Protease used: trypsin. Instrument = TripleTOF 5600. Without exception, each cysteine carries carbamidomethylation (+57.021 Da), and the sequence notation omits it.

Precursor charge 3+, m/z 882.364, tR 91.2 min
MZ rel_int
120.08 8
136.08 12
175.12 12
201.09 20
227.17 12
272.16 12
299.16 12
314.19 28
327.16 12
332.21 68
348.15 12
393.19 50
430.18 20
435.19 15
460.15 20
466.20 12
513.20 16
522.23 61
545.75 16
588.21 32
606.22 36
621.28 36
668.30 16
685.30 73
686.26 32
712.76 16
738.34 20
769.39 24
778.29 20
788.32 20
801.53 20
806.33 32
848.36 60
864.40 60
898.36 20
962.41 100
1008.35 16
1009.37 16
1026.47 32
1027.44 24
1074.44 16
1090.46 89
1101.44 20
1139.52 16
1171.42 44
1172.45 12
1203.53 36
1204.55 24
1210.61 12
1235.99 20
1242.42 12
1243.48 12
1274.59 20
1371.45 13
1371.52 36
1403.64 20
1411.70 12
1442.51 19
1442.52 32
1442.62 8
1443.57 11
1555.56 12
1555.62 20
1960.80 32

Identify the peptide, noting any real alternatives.
DGM[+15.9949]SAQSEGEYAEALQNYYEAM[+15.9949]R
Probability: 99%

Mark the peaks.
y7 at 962.41, y8 at 1090.46, y5 at 685.30, y4 at 522.23, y6 at 848.36, y3 at 393.19, b11 at 1171.42, b6 at 606.22, y9 at 1203.53, b13 at 1371.52, b6-H2O at 588.21, b14 at 1442.52, b18 at 1960.80, b15 at 1555.62, b5-H2O at 460.15, y10 at 1274.59, y11 at 1403.64, b10 at 1008.35, YAEA internal at 435.19, y1 at 175.12

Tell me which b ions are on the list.
b6, b10, b11, b13, b14, b15 and b18.

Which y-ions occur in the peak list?
y1, y3, y4, y5, y6, y7, y8, y9, y10 and y11.

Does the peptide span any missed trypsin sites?
None present.

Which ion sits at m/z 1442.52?
m/z 1442.52: b14, the first 14 residues (DGMSAQSEGEYAEA), charge 1+.